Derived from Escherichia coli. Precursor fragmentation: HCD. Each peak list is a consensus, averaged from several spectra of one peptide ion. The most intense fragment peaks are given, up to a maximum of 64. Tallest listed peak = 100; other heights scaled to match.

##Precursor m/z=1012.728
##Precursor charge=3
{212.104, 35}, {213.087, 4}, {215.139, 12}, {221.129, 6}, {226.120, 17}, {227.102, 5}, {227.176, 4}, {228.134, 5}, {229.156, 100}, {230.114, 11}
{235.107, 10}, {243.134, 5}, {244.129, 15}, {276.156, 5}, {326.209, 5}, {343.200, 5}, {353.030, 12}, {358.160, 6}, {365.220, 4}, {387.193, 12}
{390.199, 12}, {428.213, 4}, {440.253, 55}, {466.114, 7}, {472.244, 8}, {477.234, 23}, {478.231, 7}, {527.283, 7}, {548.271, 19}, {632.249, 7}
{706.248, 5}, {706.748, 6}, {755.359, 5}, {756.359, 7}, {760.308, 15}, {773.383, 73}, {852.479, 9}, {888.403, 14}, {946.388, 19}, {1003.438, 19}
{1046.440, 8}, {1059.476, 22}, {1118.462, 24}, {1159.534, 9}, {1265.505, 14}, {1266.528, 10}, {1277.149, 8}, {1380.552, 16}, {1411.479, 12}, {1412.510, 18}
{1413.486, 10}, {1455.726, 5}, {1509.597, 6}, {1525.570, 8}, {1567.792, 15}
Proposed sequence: FTDMHQWIC(+57.02)D(+79.97)LEDFDDDPQASNEK (99%)
Modifications: carbamidomethylation on C9 and phosphorylation on D10
Theoretical neutral mass: 3035.1627 Da
Species: Escherichia coli
Order not shown by the fragments: F1-H5, C9-L11, D13-F14, P18-Q19, E23-K24
Peak identities:
213.09: int. DP
215.14: int. LE-CO
221.13: a2
226.12: int. PQ
230.11: y4-H2O^2
243.13: int. LE
276.16: y2
358.16: int. LED
387.19: y7^2
390.20: y3
477.23: y4
478.23: y4 isotope
548.27: y5
632.25: b5
755.36: y7-H2O
756.36: y7-NH3
760.31: b6
773.38: y7
888.40: y8
946.39: b7
1003.44: y9
1059.48: b8
1118.46: y10
1380.55: y12
1509.60: y13